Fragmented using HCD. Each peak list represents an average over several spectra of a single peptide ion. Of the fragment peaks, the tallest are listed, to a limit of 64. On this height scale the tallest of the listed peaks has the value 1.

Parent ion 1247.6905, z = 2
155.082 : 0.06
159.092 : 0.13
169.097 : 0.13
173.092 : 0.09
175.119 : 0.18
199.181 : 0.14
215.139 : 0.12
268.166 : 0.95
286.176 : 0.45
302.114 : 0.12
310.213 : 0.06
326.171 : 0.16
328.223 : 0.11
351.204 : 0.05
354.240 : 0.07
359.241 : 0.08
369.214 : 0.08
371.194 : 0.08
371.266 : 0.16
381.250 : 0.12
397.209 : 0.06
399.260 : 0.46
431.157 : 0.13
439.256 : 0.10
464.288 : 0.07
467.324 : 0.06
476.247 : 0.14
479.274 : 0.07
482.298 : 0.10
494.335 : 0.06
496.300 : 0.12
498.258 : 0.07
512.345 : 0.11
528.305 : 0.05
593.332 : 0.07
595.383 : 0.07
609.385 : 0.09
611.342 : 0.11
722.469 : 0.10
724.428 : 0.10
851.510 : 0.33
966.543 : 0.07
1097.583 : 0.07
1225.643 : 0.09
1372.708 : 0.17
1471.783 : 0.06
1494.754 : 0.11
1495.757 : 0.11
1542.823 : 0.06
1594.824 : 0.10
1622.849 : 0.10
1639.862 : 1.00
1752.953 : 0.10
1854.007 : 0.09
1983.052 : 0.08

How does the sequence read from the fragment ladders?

Precursor neutral mass is 2493.366 Da (m/z 1247.6905, charge state 2+).

In the y series, reading runs from the C-terminus and begins at water plus a proton (19.018):
y1 175.119: +156.101 = R
y3 359.241: +184.122 = a gap that fits A + L/I (order open)
y4 496.300: +137.059 = H
y5 609.385: +113.085 = L/I
y6 722.469: +113.084 = L/I
y7 851.510: +129.041 = E
y8 966.543: +115.033 = D
y9 1097.583: +131.040 = M
y10 1225.643: +128.060 = Q
y11 1372.708: +147.065 = F
y12 1471.783: +99.075 = V
y13 1542.823: +71.040 = A
y14 1639.862: +97.039 = P
y15 1752.953: +113.091 = L/I
y16 1854.007: +101.054 = T
y17 1983.052: +129.045 = E
Final y -> MH+: 511.32 = an unread stretch

b series, read from the N-terminus, starting from a proton (1.007):
b2 173.092: +172.085 = a gap that fits A + T (order open)
b3 286.176: +113.084 = L/I
b4 399.260: +113.084 = L/I
b5 512.345: +113.085 = L/I

Reading, N- to C-terminus: (172.085 Da)LLLETLPAVFQMDELLH(184.122 Da)R (unresolved stretches are given as masses). I and L are not distinguished.

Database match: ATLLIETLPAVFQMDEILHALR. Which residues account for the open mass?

172.085 Da is AT, whose residues add up to 172.085.
184.122 Da is AL, whose residues add up to 184.121.
Total: 2493.367 Da calculated, 2493.366 Da from the precursor.

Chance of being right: 0.99
Fragment matches: y14+ = 1639.862, b3-H2O+ = 268.166, b4+ = 399.260, b3+ = 286.176, y7+ = 851.510, y1+ = 175.119, y11+ = 1372.708, a4+ = 371.266, int PA = 169.097, y4+ = 496.300, int TL = 215.139, b4-H2O+ = 381.250, b5+ = 512.345, int TLL = 328.223, y6+ = 722.469, y14-NH3+ = 1622.849, y15+ = 1752.953, b7-H2O+ = 724.428, y16+ = 1854.007, b2+ = 173.092, y5+ = 609.385, y10+ = 1225.643, y17+ = 1983.052, y3+ = 359.241, y4-NH3+ = 479.274, y9+ = 1097.583, y8+ = 966.543, y13+ = 1542.823, y12+ = 1471.783, b5-H2O+ = 494.335, b2-H2O+ = 155.082, int TLL-H2O = 310.213